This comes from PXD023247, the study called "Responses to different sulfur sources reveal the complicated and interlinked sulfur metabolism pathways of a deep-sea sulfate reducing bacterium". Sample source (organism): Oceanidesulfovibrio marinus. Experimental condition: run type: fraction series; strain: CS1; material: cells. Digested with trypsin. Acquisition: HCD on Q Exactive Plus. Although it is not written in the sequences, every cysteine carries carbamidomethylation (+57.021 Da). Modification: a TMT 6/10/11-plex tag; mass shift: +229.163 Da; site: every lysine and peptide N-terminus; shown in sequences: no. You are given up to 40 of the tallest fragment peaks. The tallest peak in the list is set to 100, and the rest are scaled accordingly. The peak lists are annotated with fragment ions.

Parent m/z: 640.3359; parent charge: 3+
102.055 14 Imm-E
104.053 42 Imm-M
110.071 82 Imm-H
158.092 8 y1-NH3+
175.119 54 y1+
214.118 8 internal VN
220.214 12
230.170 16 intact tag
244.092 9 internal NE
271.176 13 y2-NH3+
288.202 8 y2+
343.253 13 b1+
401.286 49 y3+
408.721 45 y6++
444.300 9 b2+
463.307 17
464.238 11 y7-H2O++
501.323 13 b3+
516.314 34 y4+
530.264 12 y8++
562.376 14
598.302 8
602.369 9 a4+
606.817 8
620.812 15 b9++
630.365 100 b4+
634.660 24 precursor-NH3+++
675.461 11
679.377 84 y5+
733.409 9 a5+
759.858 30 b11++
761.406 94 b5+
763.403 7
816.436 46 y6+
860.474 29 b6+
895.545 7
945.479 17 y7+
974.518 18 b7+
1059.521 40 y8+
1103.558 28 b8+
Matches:
#1 LTGEMVNEHYDIIR, 0.99
PTMs: only the fixed ones
Monoisotopic mass: 1917.9821 Da
Error: +1.9 ppm
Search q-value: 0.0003
Precursor neutral mass: 1917.986 Da
Order not fixed by the main ion series: none